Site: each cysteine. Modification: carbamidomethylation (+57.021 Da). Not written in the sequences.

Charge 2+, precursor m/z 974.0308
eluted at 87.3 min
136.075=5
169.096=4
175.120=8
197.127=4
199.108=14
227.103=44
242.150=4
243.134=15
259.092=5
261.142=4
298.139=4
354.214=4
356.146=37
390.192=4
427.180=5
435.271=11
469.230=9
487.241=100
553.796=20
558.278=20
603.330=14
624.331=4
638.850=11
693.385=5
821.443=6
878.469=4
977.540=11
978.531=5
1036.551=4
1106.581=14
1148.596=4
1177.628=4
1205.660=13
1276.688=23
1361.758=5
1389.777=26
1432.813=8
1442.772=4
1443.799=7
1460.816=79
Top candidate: KGPAPELQGVEVALAPEEL 99%
Modifications: none
Theoretical neutral mass: 1946.0361 Da
Precursor mass error: +5.6 ppm
Intensity explained: 90%
Backbone bonds with an ion: 12 of 18
Protein: Splicing factor 3B subunit 2 (SF3B2, Q13435)
Location: 815-833
Precursor neutral mass: 1946.047 Da
Cleavage: one end was not made by the enzyme
Fragment ions:
136.075=5 ?
169.096=4 b2-NH3
175.120=8 ?
197.127=4 ?
199.108=14 internal-PE-CO
227.103=44 internal-PE
242.150=4 internal-LQ
243.134=15 y2-H2O
259.092=5 internal-EE
261.142=4 y2
298.139=4 internal-APE
354.214=4 b4
356.146=37 internal-PEE
390.192=4 y3
427.180=5 internal-APEE
435.271=11 ?
469.230=9 y4-H2O
487.241=100 y4
553.796=20 b11++
558.278=20 y5
603.330=14 b12++
624.331=4 internal-PELQGV
638.850=11 b13++
693.385=5 b7
821.443=6 b8
878.469=4 b9
977.540=11 b10
978.531=5 ?
1036.551=4 ?
1106.581=14 b11
1148.596=4 ?
1177.628=4 ?
1205.660=13 b12
1276.688=23 b13
1361.758=5 ?
1389.777=26 b14
1432.813=8 a15
1442.772=4 ?
1443.799=7 b15-NH3
1460.816=79 b15

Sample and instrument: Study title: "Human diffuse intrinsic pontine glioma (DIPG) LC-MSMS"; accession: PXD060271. Sample: Homo sapiens. Digestion of the proteins employed trypsin. Instrument: Q Exactive HF (fragmentation by HCD).